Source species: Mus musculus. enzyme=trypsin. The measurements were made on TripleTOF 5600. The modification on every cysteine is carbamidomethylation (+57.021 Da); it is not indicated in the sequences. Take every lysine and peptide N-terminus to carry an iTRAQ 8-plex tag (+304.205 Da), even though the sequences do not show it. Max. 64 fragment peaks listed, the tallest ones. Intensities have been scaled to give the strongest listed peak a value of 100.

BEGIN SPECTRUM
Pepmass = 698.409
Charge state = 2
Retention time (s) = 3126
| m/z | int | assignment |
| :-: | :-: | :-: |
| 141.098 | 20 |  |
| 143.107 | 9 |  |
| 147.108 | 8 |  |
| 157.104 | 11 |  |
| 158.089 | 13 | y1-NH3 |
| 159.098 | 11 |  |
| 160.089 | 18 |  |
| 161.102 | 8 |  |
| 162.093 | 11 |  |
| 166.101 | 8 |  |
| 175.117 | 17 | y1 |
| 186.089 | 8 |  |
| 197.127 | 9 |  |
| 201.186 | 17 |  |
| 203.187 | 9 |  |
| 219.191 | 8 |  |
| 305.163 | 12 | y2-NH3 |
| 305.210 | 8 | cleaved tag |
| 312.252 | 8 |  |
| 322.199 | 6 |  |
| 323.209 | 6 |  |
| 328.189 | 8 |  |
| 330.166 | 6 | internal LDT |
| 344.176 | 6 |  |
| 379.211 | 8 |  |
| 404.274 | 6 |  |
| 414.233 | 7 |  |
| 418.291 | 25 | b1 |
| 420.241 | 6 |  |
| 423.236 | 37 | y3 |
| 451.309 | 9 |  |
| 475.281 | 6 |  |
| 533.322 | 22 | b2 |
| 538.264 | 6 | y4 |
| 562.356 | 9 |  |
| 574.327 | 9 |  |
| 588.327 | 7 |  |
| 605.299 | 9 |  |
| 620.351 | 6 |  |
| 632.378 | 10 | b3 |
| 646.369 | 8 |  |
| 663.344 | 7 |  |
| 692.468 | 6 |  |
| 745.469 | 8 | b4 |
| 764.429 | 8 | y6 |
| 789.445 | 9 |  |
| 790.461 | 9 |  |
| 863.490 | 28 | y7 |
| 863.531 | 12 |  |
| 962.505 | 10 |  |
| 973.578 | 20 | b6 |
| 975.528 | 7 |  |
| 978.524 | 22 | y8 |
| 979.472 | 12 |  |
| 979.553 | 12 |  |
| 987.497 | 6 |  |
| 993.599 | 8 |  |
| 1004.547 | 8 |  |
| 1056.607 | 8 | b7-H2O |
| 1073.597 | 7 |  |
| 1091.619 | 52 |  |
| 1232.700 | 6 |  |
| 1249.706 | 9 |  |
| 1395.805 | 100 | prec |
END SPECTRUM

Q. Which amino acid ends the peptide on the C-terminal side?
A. Arginine, R.

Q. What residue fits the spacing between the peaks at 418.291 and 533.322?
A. The step is 115.031; aspartate (D) has residue mass 115.027 and matches it.

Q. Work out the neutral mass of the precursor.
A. Applying (m/z − 1.00728) × 2 yields 1394.803 Da.

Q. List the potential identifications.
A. IDVLLDTFR
How sure: confident
Other candidates: none close

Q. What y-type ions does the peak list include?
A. y1, y3, y4, y6, y7 and y8.